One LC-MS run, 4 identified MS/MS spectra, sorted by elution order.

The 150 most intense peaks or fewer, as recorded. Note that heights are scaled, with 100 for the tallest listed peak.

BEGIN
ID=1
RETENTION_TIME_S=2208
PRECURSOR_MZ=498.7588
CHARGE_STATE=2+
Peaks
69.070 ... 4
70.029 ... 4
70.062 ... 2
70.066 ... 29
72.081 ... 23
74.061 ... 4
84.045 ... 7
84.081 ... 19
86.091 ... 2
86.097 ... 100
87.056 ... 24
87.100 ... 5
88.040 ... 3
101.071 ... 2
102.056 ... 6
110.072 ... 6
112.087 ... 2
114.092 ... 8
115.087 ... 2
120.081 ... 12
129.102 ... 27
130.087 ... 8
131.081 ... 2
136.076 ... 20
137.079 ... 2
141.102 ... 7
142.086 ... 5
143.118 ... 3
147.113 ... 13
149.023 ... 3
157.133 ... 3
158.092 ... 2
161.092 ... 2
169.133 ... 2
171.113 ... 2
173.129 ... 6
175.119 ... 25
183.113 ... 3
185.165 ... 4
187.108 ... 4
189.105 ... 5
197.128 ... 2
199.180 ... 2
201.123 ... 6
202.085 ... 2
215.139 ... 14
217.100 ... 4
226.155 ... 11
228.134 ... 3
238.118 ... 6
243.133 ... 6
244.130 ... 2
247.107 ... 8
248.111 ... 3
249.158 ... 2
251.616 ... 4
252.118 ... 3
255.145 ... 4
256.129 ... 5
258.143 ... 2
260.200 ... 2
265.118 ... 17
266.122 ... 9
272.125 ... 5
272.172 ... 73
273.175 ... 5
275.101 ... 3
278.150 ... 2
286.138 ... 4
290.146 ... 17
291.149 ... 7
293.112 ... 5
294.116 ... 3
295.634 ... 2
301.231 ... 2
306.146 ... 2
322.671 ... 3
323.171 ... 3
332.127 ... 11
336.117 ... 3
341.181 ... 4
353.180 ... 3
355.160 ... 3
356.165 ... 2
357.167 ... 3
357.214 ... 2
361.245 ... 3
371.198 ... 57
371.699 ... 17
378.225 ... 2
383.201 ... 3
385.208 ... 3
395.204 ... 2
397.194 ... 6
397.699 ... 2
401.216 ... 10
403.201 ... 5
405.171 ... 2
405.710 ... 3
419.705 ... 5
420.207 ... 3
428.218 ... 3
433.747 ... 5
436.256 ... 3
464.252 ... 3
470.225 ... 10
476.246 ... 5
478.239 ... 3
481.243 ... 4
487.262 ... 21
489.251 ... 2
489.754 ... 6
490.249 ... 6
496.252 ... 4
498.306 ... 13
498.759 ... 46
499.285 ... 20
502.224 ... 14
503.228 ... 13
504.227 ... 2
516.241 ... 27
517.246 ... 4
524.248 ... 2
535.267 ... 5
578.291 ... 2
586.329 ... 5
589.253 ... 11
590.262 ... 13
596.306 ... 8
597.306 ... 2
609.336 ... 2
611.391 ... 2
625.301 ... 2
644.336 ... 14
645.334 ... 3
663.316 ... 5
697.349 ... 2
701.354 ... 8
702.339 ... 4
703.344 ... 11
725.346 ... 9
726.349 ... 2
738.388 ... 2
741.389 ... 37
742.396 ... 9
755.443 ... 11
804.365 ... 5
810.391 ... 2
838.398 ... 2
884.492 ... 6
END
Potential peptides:
1. [+27.9949]-LNPKDEPR (probable, 90%)
Matched peaks: {"70.066": "Imm-P", "84.045": "Imm-E-H2O", "84.081": "Imm-K-NH3", "86.097": "Imm-L/I", "87.056": "Imm-N", "87.100": "Imm-L/I isotope", "88.040": "Imm-D", "102.056": "Imm-E", "112.087": "Imm-R-NH3", "114.092": "a1", "142.086": "b1", "158.092": "y1-NH3", "175.119": "y1", "226.155": "PK internal", "228.134": "a2", "238.118": "b2-H2O", "244.130": "KD internal", "255.145": "y2-NH3", "256.129": "b2", "272.172": "y2", "273.175": "y2 isotope", "290.146": "b5-NH3++", "322.671": "y5++", "341.181": "PKD internal", "353.180": "b3", "371.198": "y6++", "371.699": "y6++ isotope", "383.201": "y3-H2O", "401.216": "y3", "419.705": "y7-NH3++", "420.207": "y7-NH3++ isotope", "428.218": "y7++", "464.252": "b4-NH3", "470.225": "PKDE internal", "489.754": "parent-H2O++", "490.249": "parent-NH3++", "498.759": "parent++", "516.241": "y4", "517.246": "y4 isotope", "578.291": "b5-H2O", "596.306": "b5", "597.306": "b5 isotope", "644.336": "y5", "645.334": "y5 isotope", "697.349": "a6", "725.346": "b6", "726.349": "b6 isotope", "741.389": "y6", "742.396": "y6 isotope", "838.398": "y7-NH3"}

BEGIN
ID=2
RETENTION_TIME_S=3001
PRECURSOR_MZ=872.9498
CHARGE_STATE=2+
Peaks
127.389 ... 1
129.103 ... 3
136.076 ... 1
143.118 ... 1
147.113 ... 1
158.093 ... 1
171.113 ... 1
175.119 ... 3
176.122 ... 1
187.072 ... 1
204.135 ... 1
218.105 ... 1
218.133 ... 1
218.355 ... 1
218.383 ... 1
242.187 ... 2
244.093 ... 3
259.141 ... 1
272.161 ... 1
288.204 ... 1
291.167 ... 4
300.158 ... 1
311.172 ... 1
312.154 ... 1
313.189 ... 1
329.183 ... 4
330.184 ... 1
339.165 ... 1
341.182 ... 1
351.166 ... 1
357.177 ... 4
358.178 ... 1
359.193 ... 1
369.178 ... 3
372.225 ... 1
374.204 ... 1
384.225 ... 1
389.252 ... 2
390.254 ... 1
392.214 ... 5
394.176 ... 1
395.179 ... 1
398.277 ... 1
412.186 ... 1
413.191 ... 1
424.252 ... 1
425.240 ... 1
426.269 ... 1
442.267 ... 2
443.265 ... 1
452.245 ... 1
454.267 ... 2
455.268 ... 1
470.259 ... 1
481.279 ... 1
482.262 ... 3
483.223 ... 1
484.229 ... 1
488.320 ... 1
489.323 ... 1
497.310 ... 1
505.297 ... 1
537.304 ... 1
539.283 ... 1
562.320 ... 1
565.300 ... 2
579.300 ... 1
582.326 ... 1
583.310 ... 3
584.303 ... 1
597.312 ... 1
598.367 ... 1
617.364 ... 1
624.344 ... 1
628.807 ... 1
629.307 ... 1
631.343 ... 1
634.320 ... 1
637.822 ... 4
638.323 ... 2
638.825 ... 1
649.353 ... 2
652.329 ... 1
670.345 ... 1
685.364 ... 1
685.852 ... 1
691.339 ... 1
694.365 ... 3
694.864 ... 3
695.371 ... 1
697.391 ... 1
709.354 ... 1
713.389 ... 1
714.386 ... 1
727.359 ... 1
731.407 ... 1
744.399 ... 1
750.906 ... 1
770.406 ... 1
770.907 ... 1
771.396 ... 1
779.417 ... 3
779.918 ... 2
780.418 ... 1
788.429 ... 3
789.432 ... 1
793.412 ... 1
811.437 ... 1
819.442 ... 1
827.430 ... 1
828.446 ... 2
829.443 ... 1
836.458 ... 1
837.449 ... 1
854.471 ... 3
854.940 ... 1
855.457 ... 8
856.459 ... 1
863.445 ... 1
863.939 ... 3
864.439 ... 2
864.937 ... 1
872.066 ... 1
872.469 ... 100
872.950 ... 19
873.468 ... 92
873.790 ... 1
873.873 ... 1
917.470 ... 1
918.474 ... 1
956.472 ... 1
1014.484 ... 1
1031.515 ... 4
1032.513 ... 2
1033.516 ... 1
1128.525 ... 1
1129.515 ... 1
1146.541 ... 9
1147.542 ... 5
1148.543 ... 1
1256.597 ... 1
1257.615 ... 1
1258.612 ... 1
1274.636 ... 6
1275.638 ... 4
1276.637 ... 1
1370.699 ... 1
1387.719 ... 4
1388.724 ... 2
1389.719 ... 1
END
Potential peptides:
1. GEGILKDNEGNEVTLR via the M+1 peak (secure, 99%)
Matched peaks: {"143.118": "GI-CO internal", "158.093": "y1-NH3", "171.113": "GI internal", "175.119": "y1", "176.122": "y1 isotope", "187.072": "b2", "242.187": "LK internal", "244.093": "b3", "288.204": "y2", "300.158": "EGI internal", "329.183": "a4", "330.184": "a4 isotope", "339.165": "b4-H2O", "357.177": "b4", "358.178": "b4 isotope", "372.225": "y3-NH3", "389.252": "y3", "390.254": "y3 isotope", "442.267": "a5", "470.259": "b5", "488.320": "y4", "489.323": "y4 isotope", "617.364": "y5", "629.307": "y11-NH3++", "637.822": "y11++", "638.323": "y11++ isotope", "638.825": "y11++ 2nd isotope", "685.364": "y12-H2O++", "685.852": "y12-NH3++", "694.365": "y12++", "694.864": "y12++ isotope", "695.371": "y12++ 2nd isotope", "713.389": "b7", "714.386": "b7 isotope", "731.407": "y6", "750.906": "y13++", "770.907": "y14-NH3++", "771.396": "y7-NH3", "779.417": "y14++", "779.918": "y14++ isotope", "780.418": "y14++ 2nd isotope", "788.429": "y7", "789.432": "y7 isotope", "827.430": "b8", "863.445": "parent-H2O++", "863.939": "parent-NH3++", "864.439": "parent-NH3++ isotope", "864.937": "parent-NH3++ 2nd isotope", "917.470": "y8", "918.474": "y8 isotope", "956.472": "b9", "1014.484": "y9-NH3", "1031.515": "y9", "1032.513": "y9 isotope", "1033.516": "y9 2nd isotope", "1128.525": "y10-H2O", "1129.515": "y10-NH3", "1146.541": "y10", "1147.542": "y10 isotope", "1148.543": "y10 2nd isotope", "1257.615": "y11-NH3", "1258.612": "y11-NH3 isotope", "1274.636": "y11", "1275.638": "y11 isotope", "1276.637": "y11 2nd isotope", "1370.699": "y12-NH3", "1387.719": "y12", "1388.724": "y12 isotope", "1389.719": "y12 2nd isotope"}

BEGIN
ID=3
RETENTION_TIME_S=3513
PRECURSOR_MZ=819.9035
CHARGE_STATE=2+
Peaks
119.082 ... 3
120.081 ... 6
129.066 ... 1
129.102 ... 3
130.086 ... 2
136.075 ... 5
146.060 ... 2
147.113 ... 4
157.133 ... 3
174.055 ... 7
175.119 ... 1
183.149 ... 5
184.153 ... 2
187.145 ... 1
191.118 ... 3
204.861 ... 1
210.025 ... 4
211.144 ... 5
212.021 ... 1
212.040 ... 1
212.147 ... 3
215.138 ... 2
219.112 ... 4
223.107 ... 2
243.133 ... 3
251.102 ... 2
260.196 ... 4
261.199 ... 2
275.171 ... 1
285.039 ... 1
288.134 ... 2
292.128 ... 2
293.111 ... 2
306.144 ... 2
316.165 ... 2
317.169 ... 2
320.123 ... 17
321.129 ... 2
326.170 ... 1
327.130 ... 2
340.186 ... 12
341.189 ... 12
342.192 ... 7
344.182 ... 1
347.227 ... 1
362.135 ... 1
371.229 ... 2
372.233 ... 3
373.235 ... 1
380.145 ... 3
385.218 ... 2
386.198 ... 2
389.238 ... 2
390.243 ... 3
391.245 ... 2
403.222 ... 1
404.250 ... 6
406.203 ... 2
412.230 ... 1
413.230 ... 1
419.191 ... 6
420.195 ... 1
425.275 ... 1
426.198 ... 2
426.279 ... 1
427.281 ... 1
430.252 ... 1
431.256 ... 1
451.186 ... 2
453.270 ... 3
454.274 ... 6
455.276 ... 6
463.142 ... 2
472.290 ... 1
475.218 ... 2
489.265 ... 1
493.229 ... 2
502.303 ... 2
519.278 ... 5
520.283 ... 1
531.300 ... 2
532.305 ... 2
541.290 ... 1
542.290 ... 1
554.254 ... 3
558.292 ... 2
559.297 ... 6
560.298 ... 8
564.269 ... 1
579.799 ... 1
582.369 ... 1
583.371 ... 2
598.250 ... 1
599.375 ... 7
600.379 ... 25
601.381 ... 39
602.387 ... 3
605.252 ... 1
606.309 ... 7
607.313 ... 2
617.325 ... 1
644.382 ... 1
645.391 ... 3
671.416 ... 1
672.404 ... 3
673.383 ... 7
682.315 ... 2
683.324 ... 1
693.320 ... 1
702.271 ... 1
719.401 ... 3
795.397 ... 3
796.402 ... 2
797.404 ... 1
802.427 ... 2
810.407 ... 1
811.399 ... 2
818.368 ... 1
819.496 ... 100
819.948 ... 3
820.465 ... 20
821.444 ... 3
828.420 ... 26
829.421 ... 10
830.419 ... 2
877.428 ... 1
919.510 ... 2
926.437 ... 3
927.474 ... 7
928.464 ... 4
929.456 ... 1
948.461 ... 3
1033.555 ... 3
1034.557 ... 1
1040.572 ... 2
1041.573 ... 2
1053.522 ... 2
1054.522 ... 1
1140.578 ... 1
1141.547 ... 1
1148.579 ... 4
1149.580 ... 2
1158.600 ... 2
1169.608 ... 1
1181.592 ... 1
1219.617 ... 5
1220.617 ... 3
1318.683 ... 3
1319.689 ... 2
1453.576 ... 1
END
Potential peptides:
1. FASYELVPNDVQQK via the M+1 peak (probable, 90%)
Matched peaks: {"120.081": "Imm-F", "129.102": "y1-H2O", "130.086": "y1-NH3", "136.075": "Imm-Y", "147.113": "y1", "191.118": "a2", "219.112": "b2", "275.171": "y2", "288.134": "b3-H2O", "306.144": "b3", "385.218": "y3-H2O", "406.203": "y7-NH3++", "598.250": "b5", "617.325": "y5", "693.320": "b6-H2O", "810.407": "b7", "811.399": "y7-NH3", "828.420": "y7", "829.421": "y7 isotope", "830.419": "y7 2nd isotope", "1040.572": "y9", "1041.573": "y9 isotope", "1169.608": "y10"}

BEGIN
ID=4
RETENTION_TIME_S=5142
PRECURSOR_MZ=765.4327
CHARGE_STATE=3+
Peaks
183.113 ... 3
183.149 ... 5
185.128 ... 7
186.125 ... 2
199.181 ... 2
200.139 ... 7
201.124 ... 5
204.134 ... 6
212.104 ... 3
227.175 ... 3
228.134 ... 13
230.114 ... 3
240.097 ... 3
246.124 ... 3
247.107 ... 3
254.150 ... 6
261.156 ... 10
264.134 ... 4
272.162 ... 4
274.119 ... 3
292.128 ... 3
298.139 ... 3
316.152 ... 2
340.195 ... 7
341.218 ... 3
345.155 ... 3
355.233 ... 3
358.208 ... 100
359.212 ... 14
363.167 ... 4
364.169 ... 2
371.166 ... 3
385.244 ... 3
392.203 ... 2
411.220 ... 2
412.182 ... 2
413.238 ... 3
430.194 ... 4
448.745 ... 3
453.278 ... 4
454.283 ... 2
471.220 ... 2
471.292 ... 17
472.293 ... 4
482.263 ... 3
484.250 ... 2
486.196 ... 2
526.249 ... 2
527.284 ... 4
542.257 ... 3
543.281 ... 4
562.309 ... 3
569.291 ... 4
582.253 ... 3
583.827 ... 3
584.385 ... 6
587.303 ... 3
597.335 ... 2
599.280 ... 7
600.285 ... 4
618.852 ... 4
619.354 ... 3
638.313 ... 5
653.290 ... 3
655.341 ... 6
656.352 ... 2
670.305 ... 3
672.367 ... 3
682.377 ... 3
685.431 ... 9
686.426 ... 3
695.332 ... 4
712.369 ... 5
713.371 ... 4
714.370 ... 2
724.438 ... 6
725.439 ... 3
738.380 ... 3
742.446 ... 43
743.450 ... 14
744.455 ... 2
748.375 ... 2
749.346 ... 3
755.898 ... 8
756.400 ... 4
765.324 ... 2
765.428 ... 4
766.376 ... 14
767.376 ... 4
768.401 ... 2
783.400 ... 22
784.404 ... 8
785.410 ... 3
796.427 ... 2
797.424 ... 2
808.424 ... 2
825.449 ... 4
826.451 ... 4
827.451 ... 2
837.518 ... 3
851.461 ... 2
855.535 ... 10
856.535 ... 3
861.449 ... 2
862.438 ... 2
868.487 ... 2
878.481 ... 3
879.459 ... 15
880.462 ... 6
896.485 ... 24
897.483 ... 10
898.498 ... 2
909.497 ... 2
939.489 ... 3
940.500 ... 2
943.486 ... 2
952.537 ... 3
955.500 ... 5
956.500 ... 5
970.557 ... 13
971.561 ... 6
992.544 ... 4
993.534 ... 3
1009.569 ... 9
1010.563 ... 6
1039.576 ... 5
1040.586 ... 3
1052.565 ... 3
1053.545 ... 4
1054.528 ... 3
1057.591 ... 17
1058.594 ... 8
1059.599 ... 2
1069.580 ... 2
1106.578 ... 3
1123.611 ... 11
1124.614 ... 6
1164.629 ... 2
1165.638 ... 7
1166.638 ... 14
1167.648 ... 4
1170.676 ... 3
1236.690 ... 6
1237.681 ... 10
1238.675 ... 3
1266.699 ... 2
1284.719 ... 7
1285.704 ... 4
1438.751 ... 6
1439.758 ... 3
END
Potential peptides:
1. LALDNQQIINLSDIGTLLPGGK via the M+1 peak (secure, 99%)
Matched peaks: {"183.113": "LS-H2O internal", "185.128": "b2", "186.125": "y2-H2O", "199.181": "II-CO internal", "200.139": "IN-CO internal", "201.124": "LS internal", "204.134": "y2", "212.104": "PGG internal", "227.175": "II internal", "228.134": "IN internal", "254.150": "IGT-H2O internal", "261.156": "y3", "272.162": "IGT internal", "298.139": "LSD-H2O internal", "316.152": "LSD internal", "340.195": "y4-H2O", "341.218": "IIN internal", "355.233": "QII internal", "358.208": "y4", "359.212": "y4 isotope", "371.166": "NQQ internal", "385.244": "a4", "413.238": "b4", "430.194": "NLSD internal", "471.220": "LDNQ internal", "471.292": "y5", "472.293": "y5 isotope", "484.250": "NQQI internal", "486.196": "DNQQ internal", "527.284": "b5", "638.313": "b6-NH3", "655.341": "b6", "685.431": "y7", "724.438": "y8-H2O", "725.439": "y8-H2O isotope", "742.446": "y8", "743.450": "y8 isotope", "744.455": "y8 2nd isotope", "783.400": "b7", "784.404": "b7 isotope", "785.410": "b7 2nd isotope", "837.518": "y9-H2O", "855.535": "y9", "856.535": "y9 isotope", "868.487": "a8", "878.481": "b8-H2O", "879.459": "b8-NH3", "880.462": "b8-NH3 isotope", "896.485": "b8", "897.483": "b8 isotope", "952.537": "y10-H2O", "970.557": "y10", "971.561": "y10 isotope", "992.544": "b9-NH3", "1009.569": "b9", "1039.576": "y11-H2O", "1040.586": "y11-H2O isotope", "1057.591": "y11", "1058.594": "y11 isotope", "1059.599": "y11 2nd isotope", "1106.578": "b10-NH3", "1123.611": "b10", "1124.614": "b10 isotope", "1170.676": "y12", "1236.690": "b11", "1266.699": "y13-H2O", "1284.719": "y13", "1438.751": "b13", "1439.758": "b13 isotope"}

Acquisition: The sample derives from Segatella baroniae B14. Recorded for this sample: strain: B14; material: cells; medium: M2-B. Protease: trypsin. Fragmentation: HCD; instrument: Q Exactive HF.